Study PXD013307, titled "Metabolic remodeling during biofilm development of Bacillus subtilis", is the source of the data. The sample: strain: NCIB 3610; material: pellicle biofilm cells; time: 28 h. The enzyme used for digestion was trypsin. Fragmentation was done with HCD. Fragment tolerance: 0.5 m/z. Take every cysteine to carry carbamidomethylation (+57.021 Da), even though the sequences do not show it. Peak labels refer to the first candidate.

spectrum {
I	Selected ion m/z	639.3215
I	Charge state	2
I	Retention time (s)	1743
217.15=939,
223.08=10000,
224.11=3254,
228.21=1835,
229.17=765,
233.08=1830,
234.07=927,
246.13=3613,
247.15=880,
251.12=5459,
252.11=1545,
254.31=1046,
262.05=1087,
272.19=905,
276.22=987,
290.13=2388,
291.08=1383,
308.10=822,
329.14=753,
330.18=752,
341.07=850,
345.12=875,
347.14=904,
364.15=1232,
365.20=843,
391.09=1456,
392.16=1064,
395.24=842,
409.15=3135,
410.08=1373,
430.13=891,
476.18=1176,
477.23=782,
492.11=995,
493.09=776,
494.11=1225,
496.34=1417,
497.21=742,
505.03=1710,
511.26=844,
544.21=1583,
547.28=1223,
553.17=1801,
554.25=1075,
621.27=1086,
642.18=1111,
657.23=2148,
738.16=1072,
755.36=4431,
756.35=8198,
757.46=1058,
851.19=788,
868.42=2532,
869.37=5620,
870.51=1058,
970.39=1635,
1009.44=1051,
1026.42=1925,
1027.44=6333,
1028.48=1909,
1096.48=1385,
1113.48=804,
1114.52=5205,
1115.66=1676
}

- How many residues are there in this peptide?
  Residues: 11.

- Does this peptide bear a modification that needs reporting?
  Yep: oxidation on M1 and oxidation on M3.

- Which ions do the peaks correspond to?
  y2 272.19 | y4 430.13 | y5 544.21 | y6 657.23 | y6++ 329.14 | y7 756.35 | y8 869.37 | b2 262.05 | b3 409.15 | b5 621.27 | y10-NH3 1113.48 | b3-H2O 391.09 | b4-NH3 505.03 | a4 494.11 | y7 M+1 757.46 | y8 M+1 870.51

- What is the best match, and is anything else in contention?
  #1 M[+15.9949]NM[+15.9949]LVINGTPR	99%